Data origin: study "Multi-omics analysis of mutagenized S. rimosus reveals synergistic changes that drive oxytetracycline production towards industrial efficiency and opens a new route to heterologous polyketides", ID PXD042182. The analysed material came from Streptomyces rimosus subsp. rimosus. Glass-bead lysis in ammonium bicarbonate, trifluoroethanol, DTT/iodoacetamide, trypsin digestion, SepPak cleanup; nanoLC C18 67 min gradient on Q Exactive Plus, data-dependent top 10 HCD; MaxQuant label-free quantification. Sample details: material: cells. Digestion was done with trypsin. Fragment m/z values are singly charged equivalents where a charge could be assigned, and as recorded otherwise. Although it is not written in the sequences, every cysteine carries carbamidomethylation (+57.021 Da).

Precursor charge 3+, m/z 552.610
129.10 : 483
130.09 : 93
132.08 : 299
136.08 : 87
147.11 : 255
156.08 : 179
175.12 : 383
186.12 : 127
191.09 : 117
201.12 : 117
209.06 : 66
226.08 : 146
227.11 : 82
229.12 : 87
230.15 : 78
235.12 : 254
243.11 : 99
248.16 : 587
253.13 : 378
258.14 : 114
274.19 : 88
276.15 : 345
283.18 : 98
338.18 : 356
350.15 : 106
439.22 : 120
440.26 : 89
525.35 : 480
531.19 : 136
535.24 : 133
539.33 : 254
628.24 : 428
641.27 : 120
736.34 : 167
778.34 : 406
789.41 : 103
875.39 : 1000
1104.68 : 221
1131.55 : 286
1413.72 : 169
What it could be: {"NQPGKPNAINETNMK": "90%"}
PTMs: none | Formula: C68H114N22O24S | Calculated monoisotopic mass: 1654.8097 Da | Bonds covered: 4 of 14 | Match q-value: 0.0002 | Taxon: Streptomyces rimosus | Residues the ladder does not order: N1-Q2, P3-K5, P6-I9, N10-M14
Marked peaks:
129.10 : 483 [y1-H2O]
130.09 : 93 [y1-NH3]
132.08 : 299 [n/a]
136.08 : 87 [n/a]
147.11 : 255 [y1]
156.08 : 179 [n/a]
175.12 : 383 [n/a]
186.12 : 127 [n/a]
191.09 : 117 [n/a]
201.12 : 117 [n/a]
209.06 : 66 [n/a]
226.08 : 146 [b2-NH3]
227.11 : 82 [n/a]
229.12 : 87 [n/a]
230.15 : 78 [n/a]
235.12 : 254 [n/a]
243.11 : 99 [b2]
248.16 : 587 [n/a]
253.13 : 378 [n/a]
258.14 : 114 [n/a]
274.19 : 88 [n/a]
276.15 : 345 [n/a]
283.18 : 98 [n/a]
338.18 : 356 [n/a]
350.15 : 106 [n/a]
439.22 : 120 [n/a]
440.26 : 89 [n/a]
525.35 : 480 [n/a]
531.19 : 136 [n/a]
535.24 : 133 [n/a]
539.33 : 254 [n/a]
628.24 : 428 [n/a]
641.27 : 120 [n/a]
736.34 : 167 [y6]
778.34 : 406 [n/a]
789.41 : 103 [n/a]
875.39 : 1000 [n/a]
1104.68 : 221 [n/a]
1131.55 : 286 [y10]
1413.72 : 169 [y13]